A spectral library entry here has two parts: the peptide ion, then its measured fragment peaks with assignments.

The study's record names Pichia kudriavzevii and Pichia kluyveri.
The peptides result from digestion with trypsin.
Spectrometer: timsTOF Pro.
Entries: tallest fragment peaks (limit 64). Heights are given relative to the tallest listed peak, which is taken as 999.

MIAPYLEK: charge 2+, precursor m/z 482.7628
217.136 38 a2
217.143 13
245.129 57 b2
249.156 24
261.123 45 internal PY
263.098 17
276.156 37 y2
286.141 17
316.169 21 b3
316.301 14
326.083 11
332.156 15
343.181 11
353.216 21
354.196 19
374.206 22 internal PYL
389.239 132 y3
390.237 13
406.199 22 internal YLE
417.256 11
445.246 84 internal IAPY
445.266 26
475.250 43
477.242 19
486.279 15
503.246 65
503.265 22
504.260 14
521.255 20
521.270 24
529.274 15
546.287 15
546.305 15
547.298 13
552.301 74 y4
554.305 21
558.337 18
574.285 83
575.512 16
591.311 23
592.302 13
603.224 22
632.331 26 y5-NH3
633.327 28
649.357 684 y5
650.351 98
659.368 18
659.384 20
669.366 16
685.351 12
688.383 33
702.380 27 y6-H2O
702.403 11
703.380 33
720.394 999 y6
721.143 11
722.368 22
722.754 13
730.381 15
833.462 80
833.484 208 y7
838.746 12
861.466 22
Conf.: 99%

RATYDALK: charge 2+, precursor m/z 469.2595
260.195 22 y2
329.192 25 b3
331.233 57 y3
339.663 12 b6²⁺
446.264 13 y4
460.255 15 precursor-H2O²⁺
460.750 25 precursor-NH3²⁺
464.259 29 a4
492.258 86 b4
509.284 19
518.271 16
535.298 63
563.273 22
590.260 105 b5-NH3
607.284 999 b5
650.326 109 a6
660.306 13 b6-H2O
661.292 37 b6-NH3
675.347 12
677.330 10
678.321 827 b6
710.370 12 y6
745.406 11
746.385 27
763.409 422 y7-H2O
774.384 36 b7-NH3
781.413 19 y7
791.405 346 b7
808.436 34
809.415 69
Conf.: 99%

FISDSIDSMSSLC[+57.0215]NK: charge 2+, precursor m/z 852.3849
233.165 175 a2
261.157 171 b2
298.142 41 internal ISD-H2O
316.149 28 internal ISD
348.190 169 b3
385.173 90
403.184 82 internal ISDS
419.157 45
421.186 341 y3
437.164 29
443.268 28
445.209 41 b4-H2O
463.219 255 b4
500.194 35
514.236 30
518.214 131
522.254 73 a5
532.239 132 b5-H2O
534.269 131 y4
550.248 298 b5
595.261 26
603.251 27
617.331 58
618.308 35
621.298 390 y5
627.322 41
631.293 27
635.343 158 a6
645.323 209 b6-H2O
663.276 30
663.335 260 b6
683.341 23
708.333 749 y6
713.309 52 y13-H2O²⁺
713.806 96 y13-NH3²⁺
722.310 333 y13²⁺
723.325 46
736.283 88
752.304 33
778.361 245 b7
778.852 91 y14²⁺
835.370 29
839.380 345 y7
843.377 269 precursor-H2O²⁺
847.384 27 b8-H2O
865.339 34
865.391 110 b8
910.346 24
926.407 547 y8
978.431 67 b9-H2O
996.425 53 b9
1023.441 46 y9-H2O
1024.418 47 y9-NH3
1041.435 999 y9
1065.455 33 b10-H2O
1083.468 65 b10
1134.479 28
1152.484 25 b11-H2O
1154.519 266 y10
1156.516 65
1171.516 24
1241.545 157 y11
1356.580 111 y12
1443.613 363 b13
Conf.: 99%

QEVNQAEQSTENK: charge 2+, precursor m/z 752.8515
243.108 43 internal NQ
312.156 65
339.162 37 b3-H2O
357.179 50 b3
390.201 133 y3
409.170 36
454.196 37 b4-NH3
461.229 49
471.226 42 b4
482.183 36
482.211 48
491.249 143 y4
508.740 36 y9-H2O²⁺
517.750 44 y9²⁺
574.768 133 y10²⁺
578.275 193 y5
581.263 40 b5-H2O
582.252 92 b5-NH3
582.279 49
599.281 74 b5
620.519 51
624.298 55 y11²⁺
624.802 111
629.260 37
653.294 154 b6-NH3
669.274 46
679.688 53
689.313 50 y6-NH3
701.226 51
703.254 52
706.338 253 y6
727.319 52
729.730 50
735.822 38
736.340 47
743.328 55
743.846 999 precursor-H2O²⁺
745.369 65
755.528 37
757.338 39
765.315 37
771.361 37
781.356 57 b7-H2O
782.330 106 b7-NH3
792.365 42
799.363 138 b7
800.354 44
804.355 37
835.365 42
835.386 253 y7
889.395 42 y8-NH3
906.420 518 y8
912.343 39
1017.456 48 y9-NH3
1034.474 99 y9
1036.428 42
1044.476 35
1131.518 43
1148.508 61
1148.526 116 y10
1227.512 35 b11-NH3
1247.596 80 y11
1283.510 41
1377.642 44
Conf.: 99%

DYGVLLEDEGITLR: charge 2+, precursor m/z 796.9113
106.268 12
251.100 64 a2
292.163 82
322.166 12
336.115 481 b3
400.791 12
407.194 332
408.186 99
429.236 59
435.187 62 b4
465.150 111
502.264 33
503.336 86
511.644 53
519.204 82
520.045 12
520.272 62 a5
548.265 254 b5
549.279 81
553.177 68
559.351 65 y5
598.385 83
629.318 59
629.350 121 y11²⁺
643.347 92 b6-H2O
661.351 278 b6
662.326 12
664.533 13
666.234 13
669.424 126
675.095 12
688.400 101 y6
689.401 245
741.353 91
787.913 327 precursor-H2O²⁺
790.409 66 b7
803.422 57 y7
803.436 53
804.419 269
824.434 72
858.306 12
919.562 81
931.618 42
932.470 999 y8
932.504 43
934.478 118
951.418 44
1045.547 224 y9
1046.547 293 y9 isotope
1046.570 51
1134.612 88
1158.616 77
1158.638 255 y10
1158.659 51
1163.326 30
1204.577 60 b11
1292.755 12
Conf.: 99%

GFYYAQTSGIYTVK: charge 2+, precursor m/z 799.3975
323.143 204
347.228 226 y3
368.162 197 b3
369.178 108
411.203 90
435.224 100 internal GIYT
476.217 123
483.189 227
510.294 279 y4
529.391 116
531.220 299 b4
539.262 108
574.274 244
577.901 97
602.256 284 b5
602.273 193
604.257 154
614.945 89
615.830 87 y11²⁺
616.323 413
623.380 98 y5
632.316 162
648.297 116
666.558 165
669.838 93
680.400 111 y6
681.393 93
681.409 147
685.291 108
686.291 116
696.291 96
697.351 193 y12²⁺
697.366 172
713.300 125 b6-NH3
730.321 499 b6
767.432 999 y7
767.456 86
790.391 507 precursor-H2O²⁺
803.357 112
807.370 101
815.344 91
815.362 96
831.360 121 b7
832.375 104
868.478 987 y8
868.500 94
901.409 245
919.402 104
977.419 123
978.519 98 y9-H2O
979.546 108
996.538 586 y9
997.523 161
998.534 186
1050.559 115 y10-NH3
1067.578 923 y10
1088.527 211
1089.506 112
1230.631 493 y11
1230.654 104
1232.609 123
1352.617 122 b12
1353.604 103
1394.681 118
Conf.: 99%